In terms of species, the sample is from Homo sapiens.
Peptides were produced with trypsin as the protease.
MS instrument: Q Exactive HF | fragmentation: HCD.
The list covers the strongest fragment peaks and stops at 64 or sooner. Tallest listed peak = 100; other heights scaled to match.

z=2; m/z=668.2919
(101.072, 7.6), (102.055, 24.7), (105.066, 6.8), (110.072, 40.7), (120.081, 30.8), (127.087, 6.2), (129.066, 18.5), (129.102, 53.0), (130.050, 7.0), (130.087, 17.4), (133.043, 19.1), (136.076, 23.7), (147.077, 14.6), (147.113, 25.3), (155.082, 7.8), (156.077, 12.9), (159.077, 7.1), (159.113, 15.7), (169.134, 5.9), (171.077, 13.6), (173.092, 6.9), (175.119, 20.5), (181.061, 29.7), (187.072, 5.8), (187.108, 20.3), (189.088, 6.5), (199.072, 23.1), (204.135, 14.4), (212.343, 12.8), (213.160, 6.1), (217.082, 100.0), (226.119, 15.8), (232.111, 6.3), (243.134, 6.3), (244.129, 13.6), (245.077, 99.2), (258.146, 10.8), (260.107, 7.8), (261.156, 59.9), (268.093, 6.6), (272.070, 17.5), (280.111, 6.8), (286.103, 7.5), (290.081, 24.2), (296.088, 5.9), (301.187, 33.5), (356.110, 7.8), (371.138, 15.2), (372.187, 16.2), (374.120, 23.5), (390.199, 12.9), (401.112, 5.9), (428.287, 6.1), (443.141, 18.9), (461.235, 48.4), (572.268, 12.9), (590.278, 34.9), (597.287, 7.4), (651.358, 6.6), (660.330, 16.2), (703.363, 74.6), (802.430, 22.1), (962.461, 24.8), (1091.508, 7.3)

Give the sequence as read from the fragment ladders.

Precursor: m/z 668.2919; charge: 2+; neutral mass: 1334.569 Da.

y ions in order from the C-terminus, measured from water plus a proton (19.018):
y1 147.113: +128.095 = K
y2 261.156: +114.043 = N
y3 390.199: +129.043 = E
y4 461.235: +71.036 = A
y5 590.278: +129.043 = E
y6 703.363: +113.085 = L/I
y7 802.430: +99.067 = V
y8 962.461: +160.031 = C(+57.02)
y9 1091.508: +129.047 = E
Subtracting the last y ion from MH+: 244.07 = possibly D + E, or M(+15.99) + P

From the N-terminus, the b series, with one proton (1.007) as its origin:
b2 245.077: +244.070 = possibly D + E, or M(+15.99) + P
b3 374.120: +129.043 = E

Putting the steps together: <244.070>EC(cam)VLEAENK. This is not a full sequence. Mass does not tell L from I, so L stands for either.

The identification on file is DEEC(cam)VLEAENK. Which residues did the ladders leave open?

The gap of 244.070 is DE, calculated 244.070.
Total: 1334.566 Da calculated, 1334.569 Da from the precursor.

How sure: 99%
Identified fragments:
y1 147.11
y2 261.16
y3 390.20
y4 461.24
y5 590.28
y6 703.36
y7 802.43
y8 962.46
y9 1091.51
b2 245.08
b3 374.12
y1-H2O 129.10
y1-NH3 130.09
y2-NH3 244.13
y3-H2O 372.19
y5-H2O 572.27
b3-H2O 356.11
a2 217.08
VL internal 213.16
C(cam)V-CO internal 232.11
LE internal 243.13
C(cam)V internal 260.11
EC(cam)-H2O internal 272.07
EC(cam) internal 290.08
imm E 102.06
imm C(cam) 133.04